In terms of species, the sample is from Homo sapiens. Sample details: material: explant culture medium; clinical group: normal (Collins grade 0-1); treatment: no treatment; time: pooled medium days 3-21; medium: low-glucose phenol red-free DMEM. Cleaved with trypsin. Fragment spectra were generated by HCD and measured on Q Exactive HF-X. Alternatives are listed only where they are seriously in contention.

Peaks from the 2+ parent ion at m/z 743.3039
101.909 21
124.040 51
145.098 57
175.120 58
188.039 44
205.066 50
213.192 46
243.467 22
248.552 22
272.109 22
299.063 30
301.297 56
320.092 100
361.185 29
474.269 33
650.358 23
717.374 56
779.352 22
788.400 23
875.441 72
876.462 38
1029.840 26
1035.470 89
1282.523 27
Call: GM(ox)DMC(cam)SAGWLADR, 0.99
PTMs: oxidation on M2 and carbamidomethylation on C5
Elemental formula: C59H92N18O21S3
Error: +5.8 ppm
From protein: Aggrecan core protein (ACAN, P16112)
Residues: 293-305
Interpreted peaks: 175.12 = y1, 361.19 = y3, 474.27 = y4, 717.37 = y6, 788.40 = y7, 875.44 = y8, 1035.47 = y9, 205.07 = b2, 320.09 = b3